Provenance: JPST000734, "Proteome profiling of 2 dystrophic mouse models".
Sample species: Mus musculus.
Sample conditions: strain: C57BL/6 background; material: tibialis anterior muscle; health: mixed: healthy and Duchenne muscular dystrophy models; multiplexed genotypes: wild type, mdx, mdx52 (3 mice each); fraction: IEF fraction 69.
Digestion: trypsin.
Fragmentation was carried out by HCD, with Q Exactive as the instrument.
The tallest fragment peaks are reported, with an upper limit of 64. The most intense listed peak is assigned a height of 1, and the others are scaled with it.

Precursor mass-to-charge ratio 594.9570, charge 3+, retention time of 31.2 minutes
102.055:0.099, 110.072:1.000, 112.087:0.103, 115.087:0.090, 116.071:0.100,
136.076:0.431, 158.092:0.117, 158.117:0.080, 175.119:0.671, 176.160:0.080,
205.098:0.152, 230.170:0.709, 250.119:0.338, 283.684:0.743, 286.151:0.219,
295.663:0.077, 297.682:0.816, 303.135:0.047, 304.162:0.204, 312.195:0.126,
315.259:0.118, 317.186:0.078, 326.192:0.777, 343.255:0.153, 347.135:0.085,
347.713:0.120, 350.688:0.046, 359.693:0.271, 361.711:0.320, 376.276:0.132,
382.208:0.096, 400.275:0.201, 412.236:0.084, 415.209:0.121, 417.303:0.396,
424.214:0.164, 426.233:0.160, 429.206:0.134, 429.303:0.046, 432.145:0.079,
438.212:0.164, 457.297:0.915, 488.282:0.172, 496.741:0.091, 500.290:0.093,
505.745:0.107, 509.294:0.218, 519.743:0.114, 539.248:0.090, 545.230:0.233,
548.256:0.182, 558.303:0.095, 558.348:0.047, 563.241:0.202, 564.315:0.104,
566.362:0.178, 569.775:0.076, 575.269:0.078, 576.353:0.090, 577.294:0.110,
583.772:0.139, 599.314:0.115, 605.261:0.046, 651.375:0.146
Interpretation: (tmt)-IGGHGAEYGAEALER plus an aluminium ion in place of three protons (+23.958 Da), site not determined [0.90]
Peaks accounted for:
- y1, 175.12
- y2, 304.16
- y4, 488.28
- b1, 343.26
- b2, 400.28
- b3, 457.30
- b4^2, 297.68
- b5, 651.38
- b5^2, 326.19
- b6^2, 361.71
- b7^2, 438.21
- b8^2, 519.74
- b9^2, 548.26
- b10^2, 583.77
- y1-NH3, 158.09
- y2-H2O, 286.15
- y5-H2O, 599.31
- b5-H2O^2, 317.19
- b7-H2O^2, 429.21
- b9-H2O^2, 539.25
- a1, 315.26
- a3, 429.30
- imm(E), 102.06
- imm(H), 110.07
- imm(R-NH3), 112.09
- imm(Y), 136.08
- whole tag, 230.17